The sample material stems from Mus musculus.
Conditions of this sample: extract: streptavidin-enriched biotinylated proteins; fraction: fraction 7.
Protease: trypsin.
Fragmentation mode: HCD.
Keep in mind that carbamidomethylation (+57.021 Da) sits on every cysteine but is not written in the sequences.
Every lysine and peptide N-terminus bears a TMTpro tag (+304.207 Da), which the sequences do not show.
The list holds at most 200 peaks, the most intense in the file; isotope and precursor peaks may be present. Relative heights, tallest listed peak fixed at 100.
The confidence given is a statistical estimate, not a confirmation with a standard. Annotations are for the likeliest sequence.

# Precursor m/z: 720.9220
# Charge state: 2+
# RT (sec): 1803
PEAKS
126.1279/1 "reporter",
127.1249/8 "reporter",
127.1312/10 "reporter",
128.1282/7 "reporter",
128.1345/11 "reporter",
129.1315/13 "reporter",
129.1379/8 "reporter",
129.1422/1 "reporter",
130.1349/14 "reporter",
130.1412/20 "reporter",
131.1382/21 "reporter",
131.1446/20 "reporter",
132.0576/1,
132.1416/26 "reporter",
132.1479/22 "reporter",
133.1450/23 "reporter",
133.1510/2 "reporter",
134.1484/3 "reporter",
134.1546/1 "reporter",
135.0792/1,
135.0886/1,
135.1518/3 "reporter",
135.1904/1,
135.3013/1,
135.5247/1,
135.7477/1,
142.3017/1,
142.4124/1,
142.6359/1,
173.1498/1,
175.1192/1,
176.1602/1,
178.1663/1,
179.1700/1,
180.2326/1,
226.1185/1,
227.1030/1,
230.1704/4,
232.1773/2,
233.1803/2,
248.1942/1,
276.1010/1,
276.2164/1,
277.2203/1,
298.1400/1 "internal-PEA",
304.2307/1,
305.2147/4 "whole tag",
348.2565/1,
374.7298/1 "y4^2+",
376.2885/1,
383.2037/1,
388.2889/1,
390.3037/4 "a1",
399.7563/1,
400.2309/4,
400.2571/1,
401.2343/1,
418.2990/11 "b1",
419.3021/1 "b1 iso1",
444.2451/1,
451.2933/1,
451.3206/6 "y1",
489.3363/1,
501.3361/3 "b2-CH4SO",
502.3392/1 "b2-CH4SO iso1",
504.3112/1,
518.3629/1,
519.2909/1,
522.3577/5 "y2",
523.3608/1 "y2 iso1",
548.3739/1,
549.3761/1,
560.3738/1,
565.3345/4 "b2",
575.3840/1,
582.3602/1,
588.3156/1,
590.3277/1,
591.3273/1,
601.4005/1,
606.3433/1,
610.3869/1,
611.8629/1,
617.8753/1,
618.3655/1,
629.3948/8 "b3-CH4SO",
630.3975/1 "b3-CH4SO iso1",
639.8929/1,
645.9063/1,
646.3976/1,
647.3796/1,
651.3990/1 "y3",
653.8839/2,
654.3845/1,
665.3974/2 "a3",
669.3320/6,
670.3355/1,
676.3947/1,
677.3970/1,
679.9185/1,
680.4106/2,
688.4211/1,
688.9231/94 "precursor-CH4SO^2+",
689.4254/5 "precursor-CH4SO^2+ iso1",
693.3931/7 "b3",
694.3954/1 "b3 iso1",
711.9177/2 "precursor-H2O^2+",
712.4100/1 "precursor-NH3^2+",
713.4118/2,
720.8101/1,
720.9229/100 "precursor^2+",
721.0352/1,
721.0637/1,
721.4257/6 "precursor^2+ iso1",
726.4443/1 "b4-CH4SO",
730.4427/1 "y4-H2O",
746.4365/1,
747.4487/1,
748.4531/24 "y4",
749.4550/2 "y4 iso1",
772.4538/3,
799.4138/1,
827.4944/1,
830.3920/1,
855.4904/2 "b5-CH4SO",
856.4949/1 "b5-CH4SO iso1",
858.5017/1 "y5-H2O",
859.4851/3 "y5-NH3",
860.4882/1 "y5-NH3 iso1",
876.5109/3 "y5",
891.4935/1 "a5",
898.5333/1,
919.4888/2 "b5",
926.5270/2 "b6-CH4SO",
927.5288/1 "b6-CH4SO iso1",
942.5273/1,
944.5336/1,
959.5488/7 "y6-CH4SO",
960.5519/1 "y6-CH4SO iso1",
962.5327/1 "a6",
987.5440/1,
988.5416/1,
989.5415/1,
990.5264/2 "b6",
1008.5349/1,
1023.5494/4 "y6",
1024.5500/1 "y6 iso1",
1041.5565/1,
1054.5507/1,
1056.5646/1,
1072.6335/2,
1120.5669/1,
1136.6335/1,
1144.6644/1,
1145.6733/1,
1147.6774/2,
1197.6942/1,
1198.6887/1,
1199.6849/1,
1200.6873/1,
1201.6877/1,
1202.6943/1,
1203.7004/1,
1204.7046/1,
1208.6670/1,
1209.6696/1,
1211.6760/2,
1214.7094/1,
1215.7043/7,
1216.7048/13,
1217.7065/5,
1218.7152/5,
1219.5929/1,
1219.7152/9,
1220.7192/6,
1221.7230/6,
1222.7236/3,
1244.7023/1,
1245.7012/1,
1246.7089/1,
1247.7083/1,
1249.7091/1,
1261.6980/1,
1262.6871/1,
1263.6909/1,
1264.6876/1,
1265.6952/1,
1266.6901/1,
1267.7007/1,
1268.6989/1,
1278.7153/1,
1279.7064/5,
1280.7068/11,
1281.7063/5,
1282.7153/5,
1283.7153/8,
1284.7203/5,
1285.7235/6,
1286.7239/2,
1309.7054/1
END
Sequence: LM[Oxidation]QPEAK
Confidence: 0.99
Alternatives: none close
Modifications: oxidation on M2 | Bond coverage: 6 of 6 | Protein: LanC-like protein 2 (Lancl2, Q9JJK2) | Position in protein: 273-279 | Precursor neutral mass: 1439.829 Da | Specificity: one end was not made by the enzyme | Stretches of unproven order: none